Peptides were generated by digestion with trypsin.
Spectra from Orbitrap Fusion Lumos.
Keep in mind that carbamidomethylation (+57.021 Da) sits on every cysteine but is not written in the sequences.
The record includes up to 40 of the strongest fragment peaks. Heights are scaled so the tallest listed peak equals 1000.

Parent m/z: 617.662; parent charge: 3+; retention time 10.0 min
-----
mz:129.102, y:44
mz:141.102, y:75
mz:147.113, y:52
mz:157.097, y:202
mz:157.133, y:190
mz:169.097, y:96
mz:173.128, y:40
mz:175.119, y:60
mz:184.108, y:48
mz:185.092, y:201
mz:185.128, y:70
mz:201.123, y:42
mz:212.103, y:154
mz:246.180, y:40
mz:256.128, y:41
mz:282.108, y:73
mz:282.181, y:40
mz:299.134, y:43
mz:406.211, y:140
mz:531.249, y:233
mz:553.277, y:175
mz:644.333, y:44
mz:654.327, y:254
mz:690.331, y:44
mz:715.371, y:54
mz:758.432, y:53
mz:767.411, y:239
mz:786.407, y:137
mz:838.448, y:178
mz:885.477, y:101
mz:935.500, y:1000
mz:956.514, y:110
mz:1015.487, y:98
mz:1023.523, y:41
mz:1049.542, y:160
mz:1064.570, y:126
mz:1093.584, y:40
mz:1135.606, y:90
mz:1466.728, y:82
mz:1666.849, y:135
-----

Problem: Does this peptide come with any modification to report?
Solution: None.

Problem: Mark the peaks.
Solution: y1 (175.119) | y5 (531.249) | y6 (644.333) | y7 (715.371) | y8 (786.407) | y9 (885.477) | y10 (956.514) | y11 (1093.584) | y15 (1466.728) | y17 (1666.849) | b2 (185.128) | a2 (157.133) | int ALP (282.181)

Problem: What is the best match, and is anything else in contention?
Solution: ALSLSQASHAVAALPSGDR [0.99]
Probably mixed in: SPNPALTFCVK, charge 2, m/z 617.32; its peaks: y1 (147.113) | b2 (185.092) | y2 (246.180) | b3 (299.134) | y3 (406.211) | y4 (553.277) | y5 (654.327) | y6 (767.411) | y7 (838.448) | y8 (935.500) | y9 (1049.542)